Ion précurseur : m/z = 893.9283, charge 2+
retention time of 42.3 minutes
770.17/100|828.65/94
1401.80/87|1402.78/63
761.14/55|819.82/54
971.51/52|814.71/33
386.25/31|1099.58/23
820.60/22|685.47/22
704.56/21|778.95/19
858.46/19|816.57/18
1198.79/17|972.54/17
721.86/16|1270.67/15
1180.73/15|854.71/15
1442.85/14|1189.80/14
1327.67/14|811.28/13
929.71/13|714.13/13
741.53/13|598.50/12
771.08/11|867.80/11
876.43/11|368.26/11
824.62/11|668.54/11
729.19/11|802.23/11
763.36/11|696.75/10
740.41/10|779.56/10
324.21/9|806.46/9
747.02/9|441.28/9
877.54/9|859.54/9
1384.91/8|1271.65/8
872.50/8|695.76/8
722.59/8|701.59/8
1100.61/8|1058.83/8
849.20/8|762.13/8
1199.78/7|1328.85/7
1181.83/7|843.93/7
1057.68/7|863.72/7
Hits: {"TFHPDMEIKVEDNVL": "secure"}
Modifications: none
Formula: C79H123N19O26S
Precursor mass error: -10.5 ppm
Intensity explained: 60%
Bonds covered: 12 of 14
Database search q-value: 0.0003
Species: Bacillus subtilis
Precursor neutral mass: 1785.842 Da
Specificity: one end was not made by the enzyme
Fragment ions: 770.17 is y13(2+) | 828.65 is b14(2+) | 1401.80 is y12 | 1402.78 is y12+i | 761.14 is y13-H2O(2+) | 971.51 is b8 | 386.25 is b3 | 1099.58 is b9 | 778.95 is b13(2+) | 858.46 is b7 | 816.57 is y7 | 1198.79 is b10 | 972.54 is b8+i | 1180.73 is b10-H2O | 1442.85 is b12 | 1189.80 is y10 | 1327.67 is b11 | 929.71 is y8 | 598.50 is b5 | 368.26 is b3-H2O | 859.54 is b7+i | 1100.61 is b9+i | 1058.83 is y9 | 1199.78 is b10+i | 1328.85 is b11+i | 1181.83 is b10-H2O+i

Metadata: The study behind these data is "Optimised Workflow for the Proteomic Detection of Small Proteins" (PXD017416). The biological source of the sample is Bacillus subtilis subsp. subtilis str. 168. Sample conditions: strain: 168 trp+; material: cells (intracellular proteins); extract: Arg-C digest; method: LTQ Orbitrap Elite, CID. Method used for fragmentation: CID. Fragments were measured at unit resolution, so match them within 0.5 m/z.